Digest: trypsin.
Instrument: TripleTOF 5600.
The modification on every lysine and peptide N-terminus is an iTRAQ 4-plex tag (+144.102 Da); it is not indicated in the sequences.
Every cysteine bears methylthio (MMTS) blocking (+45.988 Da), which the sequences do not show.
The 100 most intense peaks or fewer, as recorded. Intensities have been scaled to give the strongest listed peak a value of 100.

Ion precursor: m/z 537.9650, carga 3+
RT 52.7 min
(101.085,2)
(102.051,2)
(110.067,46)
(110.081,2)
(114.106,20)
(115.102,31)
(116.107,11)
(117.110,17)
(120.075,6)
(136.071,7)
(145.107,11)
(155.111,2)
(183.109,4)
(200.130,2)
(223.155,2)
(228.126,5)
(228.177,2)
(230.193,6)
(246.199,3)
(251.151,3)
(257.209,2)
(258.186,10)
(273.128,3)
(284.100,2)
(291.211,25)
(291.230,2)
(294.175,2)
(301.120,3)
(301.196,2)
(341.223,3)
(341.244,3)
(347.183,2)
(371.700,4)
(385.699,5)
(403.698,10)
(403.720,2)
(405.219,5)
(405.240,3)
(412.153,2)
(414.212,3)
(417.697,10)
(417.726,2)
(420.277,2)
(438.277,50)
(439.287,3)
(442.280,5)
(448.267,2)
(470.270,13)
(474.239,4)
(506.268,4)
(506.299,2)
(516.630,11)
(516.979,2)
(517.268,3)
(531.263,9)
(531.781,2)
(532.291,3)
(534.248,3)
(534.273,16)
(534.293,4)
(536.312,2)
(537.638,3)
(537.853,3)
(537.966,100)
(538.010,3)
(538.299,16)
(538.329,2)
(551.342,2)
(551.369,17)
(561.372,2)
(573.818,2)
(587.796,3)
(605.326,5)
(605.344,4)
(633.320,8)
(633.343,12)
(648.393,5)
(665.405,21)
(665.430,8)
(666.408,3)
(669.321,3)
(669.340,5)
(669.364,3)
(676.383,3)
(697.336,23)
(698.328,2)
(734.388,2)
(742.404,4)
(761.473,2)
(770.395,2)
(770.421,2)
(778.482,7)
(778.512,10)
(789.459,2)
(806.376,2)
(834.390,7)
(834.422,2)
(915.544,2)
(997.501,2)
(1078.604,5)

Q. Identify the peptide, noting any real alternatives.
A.
* LM[+15.9949]EYHLNIFK, 99%

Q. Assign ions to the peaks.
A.
114.106  reporter ion
115.102  reporter ion
116.107  reporter ion
117.110  reporter ion
145.107  cleaved tag
230.193  a1
258.186  b1
291.211  y1
405.219  b2
414.212  int YHL
417.697  b5^2
438.277  y2
470.270  b3-CH4SO
474.239  b6^2
506.268  a3
516.630  precursor-CH4SO^3
531.263  b7^2
532.291  precursor-NH3^3
534.273  b3
551.369  y3
587.796  b8^2
648.393  y4-NH3
665.405  y4
666.408  y4+i
669.340  y9-NH3^2
697.336  b4
761.473  y5-NH3
778.482  y5
834.390  b5
915.544  y6
1078.604  y7

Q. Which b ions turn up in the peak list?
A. b1, b2, b3, b4, b5, b6, b7 and b8.

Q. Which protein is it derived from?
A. Fatty acid amide hydrolase (FAAH, Q7XJJ7), residues 494 to 503 (not unique: other genes encoding it, 4).